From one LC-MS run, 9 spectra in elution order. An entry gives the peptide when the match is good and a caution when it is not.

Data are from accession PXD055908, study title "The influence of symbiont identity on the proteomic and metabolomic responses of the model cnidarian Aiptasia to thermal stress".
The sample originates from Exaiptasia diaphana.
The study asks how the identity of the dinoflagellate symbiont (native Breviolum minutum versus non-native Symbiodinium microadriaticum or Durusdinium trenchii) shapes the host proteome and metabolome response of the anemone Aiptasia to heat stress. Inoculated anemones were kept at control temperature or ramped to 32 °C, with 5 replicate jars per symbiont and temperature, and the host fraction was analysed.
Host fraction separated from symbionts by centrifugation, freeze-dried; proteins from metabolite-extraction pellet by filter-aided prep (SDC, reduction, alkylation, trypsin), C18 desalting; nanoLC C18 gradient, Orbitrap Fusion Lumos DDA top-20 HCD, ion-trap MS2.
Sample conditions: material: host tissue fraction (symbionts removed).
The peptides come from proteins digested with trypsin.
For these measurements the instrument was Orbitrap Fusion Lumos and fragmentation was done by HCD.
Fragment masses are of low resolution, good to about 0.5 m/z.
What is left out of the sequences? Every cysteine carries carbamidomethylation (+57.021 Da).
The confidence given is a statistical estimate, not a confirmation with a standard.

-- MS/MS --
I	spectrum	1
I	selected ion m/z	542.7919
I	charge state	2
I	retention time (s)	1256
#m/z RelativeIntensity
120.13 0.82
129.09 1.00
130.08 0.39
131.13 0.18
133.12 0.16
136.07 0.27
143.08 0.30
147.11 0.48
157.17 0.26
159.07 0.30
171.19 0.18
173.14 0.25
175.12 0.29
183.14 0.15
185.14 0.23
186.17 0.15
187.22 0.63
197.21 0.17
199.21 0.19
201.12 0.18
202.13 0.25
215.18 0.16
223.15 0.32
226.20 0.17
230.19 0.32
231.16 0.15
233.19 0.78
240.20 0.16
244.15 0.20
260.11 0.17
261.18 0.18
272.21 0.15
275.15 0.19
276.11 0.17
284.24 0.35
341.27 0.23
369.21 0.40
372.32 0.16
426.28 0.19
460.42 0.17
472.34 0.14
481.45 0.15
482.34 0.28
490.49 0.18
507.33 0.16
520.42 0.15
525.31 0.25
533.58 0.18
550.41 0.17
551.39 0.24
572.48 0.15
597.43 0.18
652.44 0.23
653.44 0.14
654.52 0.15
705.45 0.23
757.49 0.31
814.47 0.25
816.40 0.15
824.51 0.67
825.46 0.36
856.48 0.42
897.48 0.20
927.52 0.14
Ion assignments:
129.09: y1-H2O
147.11: y1
233.19: a2
261.18: b2
284.24: y2
551.39: y5
652.44: y6
824.51: y8
825.46: y8 13C
Putative peptide: FLGDTPAVHK (confidence 65%)

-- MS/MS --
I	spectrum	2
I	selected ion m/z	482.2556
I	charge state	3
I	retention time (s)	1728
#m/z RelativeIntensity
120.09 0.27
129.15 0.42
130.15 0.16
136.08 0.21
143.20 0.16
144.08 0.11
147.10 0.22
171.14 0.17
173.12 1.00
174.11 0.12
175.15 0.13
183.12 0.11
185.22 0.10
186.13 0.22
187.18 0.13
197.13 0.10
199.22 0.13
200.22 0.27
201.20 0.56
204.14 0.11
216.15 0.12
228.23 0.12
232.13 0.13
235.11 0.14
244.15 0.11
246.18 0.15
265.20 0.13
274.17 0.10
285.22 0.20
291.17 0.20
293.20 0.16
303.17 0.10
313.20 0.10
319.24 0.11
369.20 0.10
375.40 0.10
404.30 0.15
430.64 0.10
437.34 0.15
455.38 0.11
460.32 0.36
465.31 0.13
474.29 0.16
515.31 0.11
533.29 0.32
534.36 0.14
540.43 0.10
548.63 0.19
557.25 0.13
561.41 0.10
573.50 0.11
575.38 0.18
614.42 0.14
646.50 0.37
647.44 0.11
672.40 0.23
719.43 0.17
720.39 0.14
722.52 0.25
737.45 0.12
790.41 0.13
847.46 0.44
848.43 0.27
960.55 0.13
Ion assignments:
129.15: y1-H2O
136.08: Imm-Y
147.10: y1
173.12: a2
183.12: b2-H2O
201.20: b2
216.15: y2-H2O
573.50: y11++
719.43: y6
790.41: y7
847.46: y8
848.43: y8 13C
960.55: y9
Putative peptide: SLVANLGAANHYSK (confidence 99%)
Error: -1.4 ppm | Intensity explained: 33% | Bond coverage: 7 of 13

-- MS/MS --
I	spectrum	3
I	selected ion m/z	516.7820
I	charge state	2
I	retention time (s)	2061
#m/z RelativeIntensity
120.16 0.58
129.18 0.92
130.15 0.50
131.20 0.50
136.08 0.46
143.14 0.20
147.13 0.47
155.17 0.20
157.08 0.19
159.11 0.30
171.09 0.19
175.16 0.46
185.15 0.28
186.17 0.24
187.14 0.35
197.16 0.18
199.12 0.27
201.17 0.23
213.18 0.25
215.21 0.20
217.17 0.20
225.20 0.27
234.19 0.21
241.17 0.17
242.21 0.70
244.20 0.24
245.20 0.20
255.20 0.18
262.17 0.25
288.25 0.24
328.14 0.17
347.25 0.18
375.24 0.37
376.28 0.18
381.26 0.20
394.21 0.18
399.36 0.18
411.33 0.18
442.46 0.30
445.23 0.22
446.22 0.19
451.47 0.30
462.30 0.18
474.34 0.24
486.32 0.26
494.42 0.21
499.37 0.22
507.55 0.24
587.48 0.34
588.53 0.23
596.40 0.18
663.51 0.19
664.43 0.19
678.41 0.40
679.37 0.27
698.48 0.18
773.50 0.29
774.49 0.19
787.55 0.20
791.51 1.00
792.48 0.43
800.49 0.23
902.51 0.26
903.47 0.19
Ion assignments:
129.18: y1-H2O
147.13: y1
217.17: y2-NH3
225.20: b2-NH3
234.19: y2
242.21: b2
347.25: y3
462.30: y4
678.41: y6
773.50: y7-H2O
791.51: y7
792.48: y7 13C
902.51: y8-NH3
903.47: y8-NH3 13C
Putative peptide: LQLTDDLSK (confidence 95%)
Error: -0.4 ppm | Intensity explained: 31% | Bond coverage: 6 of 8

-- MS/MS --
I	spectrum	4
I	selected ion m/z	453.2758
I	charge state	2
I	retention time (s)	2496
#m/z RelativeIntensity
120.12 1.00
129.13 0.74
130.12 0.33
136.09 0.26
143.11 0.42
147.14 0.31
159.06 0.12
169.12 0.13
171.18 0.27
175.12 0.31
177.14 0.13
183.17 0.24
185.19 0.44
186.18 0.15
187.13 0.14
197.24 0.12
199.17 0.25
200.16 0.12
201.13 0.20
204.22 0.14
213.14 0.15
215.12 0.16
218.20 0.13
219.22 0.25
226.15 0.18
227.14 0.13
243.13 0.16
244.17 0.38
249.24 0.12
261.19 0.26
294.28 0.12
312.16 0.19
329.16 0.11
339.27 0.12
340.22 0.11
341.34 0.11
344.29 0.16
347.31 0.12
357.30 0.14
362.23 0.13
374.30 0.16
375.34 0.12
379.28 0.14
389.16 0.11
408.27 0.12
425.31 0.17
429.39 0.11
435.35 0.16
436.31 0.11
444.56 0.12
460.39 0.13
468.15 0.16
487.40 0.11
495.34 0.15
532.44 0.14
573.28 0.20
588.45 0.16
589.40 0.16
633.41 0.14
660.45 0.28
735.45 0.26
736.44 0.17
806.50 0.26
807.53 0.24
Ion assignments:
120.12: Imm-F
129.13: y1-H2O
143.11: a2
147.14: y1
171.18: b2
243.13: y2-H2O
244.17: y4++ or y2-NH3
261.19: y2
374.30: y3
444.56: prec-H2O++
487.40: y4
588.45: y5
735.45: y6
806.50: y7
Putative peptide: VAFTLLNK (confidence 98%)
Error: -1.3 ppm | Intensity explained: 36% | Bond coverage: 7 of 7

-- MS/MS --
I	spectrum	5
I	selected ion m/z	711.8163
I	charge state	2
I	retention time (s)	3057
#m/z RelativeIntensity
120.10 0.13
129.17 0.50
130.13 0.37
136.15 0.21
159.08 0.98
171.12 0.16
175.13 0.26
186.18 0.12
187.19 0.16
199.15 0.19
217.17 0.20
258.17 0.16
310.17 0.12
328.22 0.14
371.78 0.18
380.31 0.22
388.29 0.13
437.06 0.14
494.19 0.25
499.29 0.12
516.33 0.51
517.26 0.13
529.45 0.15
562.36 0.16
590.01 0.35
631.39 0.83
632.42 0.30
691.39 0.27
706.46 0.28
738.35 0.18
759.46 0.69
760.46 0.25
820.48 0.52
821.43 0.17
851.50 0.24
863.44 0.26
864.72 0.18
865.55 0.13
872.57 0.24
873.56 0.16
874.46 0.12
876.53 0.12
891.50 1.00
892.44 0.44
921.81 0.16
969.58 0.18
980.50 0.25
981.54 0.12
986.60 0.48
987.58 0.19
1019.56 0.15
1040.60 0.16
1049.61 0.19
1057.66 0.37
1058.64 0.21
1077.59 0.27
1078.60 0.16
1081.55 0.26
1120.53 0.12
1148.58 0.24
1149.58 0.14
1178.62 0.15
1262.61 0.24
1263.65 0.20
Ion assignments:
120.10: Imm-F
129.17: y1-H2O
217.17: a2
258.17: y2-H2O
494.19: y4
590.01: y10++
738.35: y6
851.50: y7
980.50: y8
981.54: y8 13C
1081.55: y9
1178.62: y10
Putative peptide: DEPTEIEDAFEK (confidence 90%)
Error: -1.2 ppm | Intensity explained: 17% | Bond coverage: 6 of 11

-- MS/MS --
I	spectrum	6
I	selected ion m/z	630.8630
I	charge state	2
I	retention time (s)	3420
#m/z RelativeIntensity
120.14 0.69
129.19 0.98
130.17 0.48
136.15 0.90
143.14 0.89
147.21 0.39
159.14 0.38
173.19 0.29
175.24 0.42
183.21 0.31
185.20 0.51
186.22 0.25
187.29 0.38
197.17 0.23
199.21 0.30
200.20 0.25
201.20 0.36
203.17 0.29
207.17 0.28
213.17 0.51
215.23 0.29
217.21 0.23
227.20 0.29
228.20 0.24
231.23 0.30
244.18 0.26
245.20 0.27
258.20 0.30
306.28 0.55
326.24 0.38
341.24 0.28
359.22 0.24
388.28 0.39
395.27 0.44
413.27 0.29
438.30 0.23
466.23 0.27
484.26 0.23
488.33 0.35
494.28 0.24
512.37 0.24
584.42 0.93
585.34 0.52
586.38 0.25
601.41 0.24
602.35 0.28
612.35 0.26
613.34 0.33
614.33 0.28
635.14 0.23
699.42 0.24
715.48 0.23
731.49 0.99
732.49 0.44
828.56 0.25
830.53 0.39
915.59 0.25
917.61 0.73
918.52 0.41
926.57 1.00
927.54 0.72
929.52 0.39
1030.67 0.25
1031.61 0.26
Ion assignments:
120.14: Imm-F
147.21: y1
203.17: a2
213.17: b2-H2O
231.23: b2
326.24: b3-H2O
388.28: y3
413.27: b4-H2O
512.37: b5-H2O
584.42: y5
731.49: y6
732.49: y6 13C
830.53: y7
917.61: y8
918.52: y8 13C
1030.67: y9
Putative peptide: ETLSVFPVLQK (confidence 99%)
Error: -0.9 ppm | Intensity explained: 30% | Bond coverage: 7 of 10

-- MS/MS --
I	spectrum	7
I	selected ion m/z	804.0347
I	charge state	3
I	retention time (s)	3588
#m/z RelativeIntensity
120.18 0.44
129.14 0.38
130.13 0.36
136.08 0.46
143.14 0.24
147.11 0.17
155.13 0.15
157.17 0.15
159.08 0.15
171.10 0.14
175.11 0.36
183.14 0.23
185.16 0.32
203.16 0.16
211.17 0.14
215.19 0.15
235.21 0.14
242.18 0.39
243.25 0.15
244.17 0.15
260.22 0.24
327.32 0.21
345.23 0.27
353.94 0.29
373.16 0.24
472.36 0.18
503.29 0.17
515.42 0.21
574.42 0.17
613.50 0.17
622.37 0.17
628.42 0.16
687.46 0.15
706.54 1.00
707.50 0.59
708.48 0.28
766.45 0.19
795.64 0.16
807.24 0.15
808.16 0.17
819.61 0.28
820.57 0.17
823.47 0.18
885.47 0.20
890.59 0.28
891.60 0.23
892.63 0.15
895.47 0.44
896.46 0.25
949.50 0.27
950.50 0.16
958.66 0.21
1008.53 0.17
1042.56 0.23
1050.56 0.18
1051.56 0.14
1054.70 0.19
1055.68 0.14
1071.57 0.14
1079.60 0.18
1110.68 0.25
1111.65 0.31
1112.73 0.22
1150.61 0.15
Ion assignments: none
Putative peptide: unidentified

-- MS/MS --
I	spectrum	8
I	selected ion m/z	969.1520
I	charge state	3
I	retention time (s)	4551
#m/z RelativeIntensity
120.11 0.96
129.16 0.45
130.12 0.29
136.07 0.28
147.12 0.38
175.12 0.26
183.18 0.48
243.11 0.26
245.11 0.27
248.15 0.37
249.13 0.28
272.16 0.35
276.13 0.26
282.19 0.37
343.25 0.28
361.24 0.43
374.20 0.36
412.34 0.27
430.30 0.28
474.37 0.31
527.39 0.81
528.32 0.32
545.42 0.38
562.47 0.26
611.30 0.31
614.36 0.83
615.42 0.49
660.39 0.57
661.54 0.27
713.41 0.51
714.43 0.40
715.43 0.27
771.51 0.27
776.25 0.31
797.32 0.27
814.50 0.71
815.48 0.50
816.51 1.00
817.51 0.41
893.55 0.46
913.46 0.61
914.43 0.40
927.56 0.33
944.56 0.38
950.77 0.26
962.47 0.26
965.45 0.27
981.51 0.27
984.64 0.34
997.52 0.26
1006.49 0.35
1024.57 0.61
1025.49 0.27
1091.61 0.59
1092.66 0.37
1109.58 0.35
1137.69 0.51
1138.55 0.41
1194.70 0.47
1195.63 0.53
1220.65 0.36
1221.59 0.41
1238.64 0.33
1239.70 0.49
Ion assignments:
120.11: Imm-F
129.16: y1-H2O
136.07: Imm-Y
147.12: y1
243.11: b2
248.15: y2
343.25: y3-H2O
361.24: y3
474.37: y4
545.42: y5
660.39: y6
661.54: y6 13C
816.51: y8
817.51: y8 13C
893.55: b7
944.56: y9
981.51: b16++
1024.57: b8
1025.49: b8 13C
1091.61: y10
1092.66: y10 13C
1137.69: b9
1138.55: b9 13C
1220.65: b10-H2O
1238.64: b10
Putative peptide: ELYRPFSMLTFEGDQFQGVDAIITK (confidence 99%)
Error: -0.9 ppm | Intensity explained: 42% | Bond coverage: 14 of 24

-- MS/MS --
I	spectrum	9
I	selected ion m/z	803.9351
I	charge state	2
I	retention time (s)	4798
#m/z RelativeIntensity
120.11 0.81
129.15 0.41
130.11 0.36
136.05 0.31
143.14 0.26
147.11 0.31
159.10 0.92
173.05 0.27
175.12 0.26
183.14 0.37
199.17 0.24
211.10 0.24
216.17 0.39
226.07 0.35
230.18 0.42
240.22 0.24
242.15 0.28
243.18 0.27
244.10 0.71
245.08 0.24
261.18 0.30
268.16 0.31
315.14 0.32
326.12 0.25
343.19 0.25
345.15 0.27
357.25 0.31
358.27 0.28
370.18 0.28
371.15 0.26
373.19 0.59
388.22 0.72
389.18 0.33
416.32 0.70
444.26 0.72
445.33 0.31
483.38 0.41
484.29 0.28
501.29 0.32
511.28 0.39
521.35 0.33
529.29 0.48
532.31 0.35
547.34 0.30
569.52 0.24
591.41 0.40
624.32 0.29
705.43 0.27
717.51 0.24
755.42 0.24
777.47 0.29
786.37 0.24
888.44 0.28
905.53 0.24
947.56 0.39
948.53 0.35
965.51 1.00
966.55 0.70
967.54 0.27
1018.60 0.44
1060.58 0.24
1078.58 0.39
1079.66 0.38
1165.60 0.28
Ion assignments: none
Putative peptide: none found